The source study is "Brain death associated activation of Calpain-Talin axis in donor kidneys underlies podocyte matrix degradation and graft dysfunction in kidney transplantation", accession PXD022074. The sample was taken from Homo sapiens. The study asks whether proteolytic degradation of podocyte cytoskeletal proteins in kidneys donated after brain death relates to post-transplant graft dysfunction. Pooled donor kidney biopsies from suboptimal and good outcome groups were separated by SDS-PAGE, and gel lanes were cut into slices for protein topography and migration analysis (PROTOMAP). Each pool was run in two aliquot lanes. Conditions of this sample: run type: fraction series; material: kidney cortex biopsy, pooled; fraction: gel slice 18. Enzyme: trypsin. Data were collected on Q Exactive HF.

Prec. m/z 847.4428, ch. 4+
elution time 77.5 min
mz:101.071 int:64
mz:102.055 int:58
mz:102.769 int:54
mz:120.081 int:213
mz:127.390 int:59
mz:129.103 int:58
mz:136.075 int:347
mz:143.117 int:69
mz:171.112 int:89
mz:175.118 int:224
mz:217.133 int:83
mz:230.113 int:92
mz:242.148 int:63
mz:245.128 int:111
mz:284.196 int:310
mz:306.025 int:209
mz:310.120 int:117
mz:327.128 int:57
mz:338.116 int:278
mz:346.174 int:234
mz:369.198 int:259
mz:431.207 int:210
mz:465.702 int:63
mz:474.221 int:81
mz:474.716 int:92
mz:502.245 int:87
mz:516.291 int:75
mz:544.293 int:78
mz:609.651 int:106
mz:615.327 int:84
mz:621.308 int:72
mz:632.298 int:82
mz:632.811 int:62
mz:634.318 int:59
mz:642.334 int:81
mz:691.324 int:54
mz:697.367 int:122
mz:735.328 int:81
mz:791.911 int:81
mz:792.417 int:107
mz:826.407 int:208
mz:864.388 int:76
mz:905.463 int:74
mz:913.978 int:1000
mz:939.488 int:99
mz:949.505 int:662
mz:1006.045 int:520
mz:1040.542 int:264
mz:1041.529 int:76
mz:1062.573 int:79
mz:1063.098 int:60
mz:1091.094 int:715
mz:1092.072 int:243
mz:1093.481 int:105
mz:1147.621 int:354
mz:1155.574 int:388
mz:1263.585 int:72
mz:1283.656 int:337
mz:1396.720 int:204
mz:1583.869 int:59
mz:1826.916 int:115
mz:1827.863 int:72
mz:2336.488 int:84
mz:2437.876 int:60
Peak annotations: y1 175.118, y3 369.198, y6 697.367, y7 826.407, y8 939.488, y9 1040.542, y10 1155.574, y11 1283.656, y11++ 642.334, y12 1396.720, y13++ 791.911, y15 1826.916, y15++ 913.978, y15+++ 609.651, y16++ 949.505, y17++ 1006.045, y18++ 1062.573, y19++ 1091.094, y20++ 1147.621, b2 338.116, b5 621.308, b7 864.388, b9 1093.481, b11 1263.585, y15-NH3++ 905.463, a2 310.120, int(IG-CO) 143.117, int(IG) 171.112, int(PF-CO) 217.133, int(TQ) 230.113, int(QL) 242.148, int(PF) 245.128, int(IGL) 284.196, int(PFW) 431.207, int(APFW) 502.245, immonium Q 101.071, immonium E 102.055, immonium F 120.081, immonium Y 136.075, y13++ M+1 792.417
Assignment: YC[Propionamide]IGLNETQLGIIAPFWLKDTLENTIGHR (75%)